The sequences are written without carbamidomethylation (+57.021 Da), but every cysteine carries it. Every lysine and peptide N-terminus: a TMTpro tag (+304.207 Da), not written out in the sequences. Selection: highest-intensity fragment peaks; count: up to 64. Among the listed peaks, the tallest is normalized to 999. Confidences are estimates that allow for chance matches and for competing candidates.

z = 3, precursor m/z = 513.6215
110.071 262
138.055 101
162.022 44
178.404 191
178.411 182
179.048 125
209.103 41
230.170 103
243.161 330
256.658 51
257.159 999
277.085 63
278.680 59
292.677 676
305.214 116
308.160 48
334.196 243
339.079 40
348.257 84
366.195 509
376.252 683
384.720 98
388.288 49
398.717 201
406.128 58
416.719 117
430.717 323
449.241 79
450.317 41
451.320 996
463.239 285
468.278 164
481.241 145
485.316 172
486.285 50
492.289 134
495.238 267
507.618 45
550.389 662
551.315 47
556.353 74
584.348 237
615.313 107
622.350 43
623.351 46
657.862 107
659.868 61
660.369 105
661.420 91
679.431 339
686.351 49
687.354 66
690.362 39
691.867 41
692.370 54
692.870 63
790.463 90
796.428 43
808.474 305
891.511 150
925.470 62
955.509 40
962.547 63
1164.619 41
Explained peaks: cleaved tag = 305.214, y1 = 451.320, p-H2O^3 = 507.618, y2 = 550.389, y7-H2O^2 = 551.315, y3-H2O = 661.420, y3 = 679.431, y4-H2O = 790.463, y4 = 808.474
Candidates, best first: {"DDVPEEVK": "95%"}
Modified residues: only the fixed ones
Monoisotopic mass: 1537.8485 Da
Precursor error: -3.8 ppm
From protein: Mitochondrial tRNA methylthiotransferase CDK5RAP1 (CDK5RAP1, Q96SZ6)
Location: 488-495
Measured neutral mass: 1537.843 Da

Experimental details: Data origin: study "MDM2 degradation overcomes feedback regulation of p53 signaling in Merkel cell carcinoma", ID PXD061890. Organism(s): Homo sapiens. The protease used was trypsin. The instrument in this experiment was Orbitrap Fusion Lumos; ions were fragmented by HCD.